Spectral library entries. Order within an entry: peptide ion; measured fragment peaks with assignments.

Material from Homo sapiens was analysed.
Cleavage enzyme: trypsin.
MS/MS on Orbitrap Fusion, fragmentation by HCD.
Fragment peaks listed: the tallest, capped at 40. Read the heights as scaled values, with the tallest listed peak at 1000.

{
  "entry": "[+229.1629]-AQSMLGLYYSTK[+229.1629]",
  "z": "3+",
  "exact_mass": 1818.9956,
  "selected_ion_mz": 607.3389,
  "ms2": [[120.081, 106], [136.076, 786, "Y immonium"], [149.535, 49], [149.549, 135], [173.460, 89], [183.149, 69], [211.144, 47], [227.102, 71], [230.170, 158, "tag ion"], [299.139, 106], [376.276, 342, "y1"], [380.715, 67], [399.561, 84], [409.223, 62], [449.277, 73], [477.323, 320, "y2"], [516.298, 111, "b3"], [528.334, 104], [551.303, 84], [560.316, 69], [564.356, 734, "y3"], [576.393, 59], [580.384, 54], [586.339, 146], [598.838, 66], [641.342, 157], [647.339, 342, "b4"], [664.385, 59], [713.395, 79], [727.419, 533, "y4"], [760.423, 165, "b5"], [778.397, 49], [785.422, 64], [787.443, 76], [816.443, 55], [817.445, 1000, "b6"], [890.483, 193, "y5"], [902.535, 110, "a7"], [930.529, 639, "b7"], [1093.592, 179, "b8"]]
}
P(correct): 0.99

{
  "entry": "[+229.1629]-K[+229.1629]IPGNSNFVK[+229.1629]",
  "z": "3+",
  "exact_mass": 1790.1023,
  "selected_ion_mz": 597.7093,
  "ms2": [[110.071, 309], [173.461, 379], [230.170, 438, "tag ion"], [248.180, 373], [280.220, 114], [294.218, 242, "b1++"], [336.761, 312], [350.759, 450, "b2++"], [376.275, 634, "y1"], [464.270, 167], [475.344, 432, "y2"], [484.818, 201, "b5++"], [514.335, 107], [528.336, 165, "b6++"], [546.306, 161, "y8++"], [567.352, 127], [576.017, 215], [585.356, 534, "b7++"], [587.427, 248, "b1"], [591.703, 206, "precursor-H2O+++"], [592.034, 965, "precursor-NH3+++"], [622.413, 261, "y3"], [635.879, 121], [644.892, 126], [658.891, 352, "b8++"], [665.382, 145], [700.513, 230, "b2"], [708.426, 155, "b9++"], [721.925, 168], [736.459, 170, "y4"], [757.478, 175], [781.476, 157], [790.453, 103], [809.485, 119], [816.998, 247], [817.497, 902], [817.997, 1000], [823.489, 140, "y5"], [830.445, 101], [1091.604, 567, "y8"]]
}
P(correct): 0.99

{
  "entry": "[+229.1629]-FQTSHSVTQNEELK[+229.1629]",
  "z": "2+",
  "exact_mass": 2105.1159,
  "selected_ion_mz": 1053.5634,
  "ms2": [[117.062, 175], [117.118, 188], [138.055, 133], [173.462, 250], [230.170, 803, "tag ion"], [376.275, 591, "y1"], [377.239, 284, "b1"], [489.360, 378, "y2"], [505.298, 345, "b2"], [606.345, 271, "b3"], [618.402, 214, "y3"], [693.378, 346, "b4"], [747.444, 126, "y4"], [802.438, 223, "a5"], [830.436, 436, "b5"], [861.492, 258, "y5"], [917.470, 433, "b6"], [989.542, 195, "y6"], [998.522, 152, "b7-H2O"], [1016.537, 293, "b7"], [1021.076, 135], [1021.583, 288], [1031.557, 170], [1044.560, 583, "precursor-H2O++"], [1045.058, 1000, "precursor-NH3++"], [1090.594, 649, "y7"], [1117.586, 131, "b8"], [1189.664, 279, "y8"], [1276.694, 539, "y9"], [1413.753, 298, "y10"], [1488.726, 150, "b11"], [1489.731, 153, "b11 isotope"], [1500.786, 216, "y11"], [1601.837, 209, "y12"], [1617.769, 249, "b12"], [1730.872, 212], [1931.973, 131], [1948.013, 134], [1948.995, 363], [1949.996, 565]]
}
P(correct): 0.99

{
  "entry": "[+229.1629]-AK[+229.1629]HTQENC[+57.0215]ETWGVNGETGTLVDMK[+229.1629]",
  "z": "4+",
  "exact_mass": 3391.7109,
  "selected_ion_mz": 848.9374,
  "ms2": [[159.092, 97, "W immonium"], [173.459, 290], [230.170, 92, "tag ion"], [301.114, 61, "internal NGE"], [376.276, 251, "y1"], [507.316, 623, "y2"], [553.284, 82, "b10+++"], [619.640, 75], [622.343, 1000, "y3"], [634.314, 100, "b12+++"], [714.382, 66, "b8++"], [721.412, 946, "y4"], [724.361, 198, "b15+++"], [761.708, 65], [778.900, 303, "b9++"], [807.416, 79], [820.417, 341, "b10-H2O++"], [828.926, 61], [829.423, 547, "b10++"], [834.495, 259, "y5"], [886.445, 140], [908.464, 160], [913.455, 131, "b11-H2O++"], [922.462, 270, "b11++"], [928.962, 112], [935.541, 118, "y6"], [941.965, 63, "b12-H2O++"], [942.469, 143], [950.471, 72], [950.973, 591, "b12++"], [986.511, 123], [992.568, 221, "y7"], [1000.506, 494, "b13++"], [1057.527, 230, "b14++"], [1075.598, 60, "y8-H2O"], [1086.033, 79, "b15++"], [1093.615, 155, "y8"], [1150.561, 164, "b16++"], [1271.113, 74, "b19-H2O++"], [1271.618, 136, "b19-H2O++ isotope"]]
}
P(correct): 0.99

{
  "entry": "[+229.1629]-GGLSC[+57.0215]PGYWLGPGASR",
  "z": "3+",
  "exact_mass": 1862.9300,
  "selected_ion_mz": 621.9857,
  "ms2": [[133.043, 72, "C(cam) immonium"], [136.076, 391, "Y immonium"], [155.081, 120, "internal PG"], [159.092, 437, "W immonium"], [173.457, 108], [175.119, 66, "y1"], [230.170, 48, "tag ion"], [244.135, 49, "y5++"], [272.176, 85], [290.150, 110], [318.144, 69, "internal PGY"], [343.678, 55], [390.208, 44, "y4"], [429.720, 47], [457.297, 134, "b3"], [487.262, 272, "y5"], [526.273, 37, "y6-H2O"], [526.319, 113, "b4-H2O"], [527.256, 93, "y6-NH3"], [544.285, 1000, "y6"], [544.329, 176, "b4"], [570.850, 52], [604.292, 132], [608.358, 41], [613.351, 92], [617.017, 49], [657.368, 584, "y7"], [676.364, 180, "a5"], [686.350, 54, "b5-H2O"], [700.385, 44], [704.360, 641, "b5"], [830.441, 40, "a7"], [843.448, 507, "y8"], [858.434, 641, "b7"], [993.503, 216, "a8"], [1006.513, 97, "y9"], [1021.498, 463, "b8"], [1063.532, 69, "y10"], [1160.585, 95, "y11"], [1207.579, 42, "b9"]]
}
P(correct): 0.99

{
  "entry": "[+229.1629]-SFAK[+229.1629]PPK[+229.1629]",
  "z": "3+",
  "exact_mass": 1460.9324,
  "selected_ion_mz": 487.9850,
  "ms2": [[110.071, 74], [136.076, 212], [173.461, 176], [175.119, 134], [230.170, 543, "tag ion"], [248.180, 201], [317.202, 97, "b1"], [376.276, 477, "y1"], [380.241, 96], [432.788, 97], [445.262, 99], [446.786, 233, "b4++"], [448.771, 210], [471.311, 71], [473.328, 164, "y2"], [482.272, 75], [505.317, 180], [530.306, 96], [535.307, 66, "b3"], [538.812, 80], [544.327, 65], [562.282, 106], [570.382, 456, "y3"], [573.377, 94, "y6++"], [608.369, 114], [616.893, 214], [636.385, 88], [652.415, 519], [652.915, 877], [653.416, 928], [653.919, 1000], [661.316, 103], [662.366, 87], [675.361, 120], [687.363, 98], [732.363, 109], [735.443, 92], [737.451, 87], [861.398, 133], [1151.708, 67]]
}
P(correct): 0.99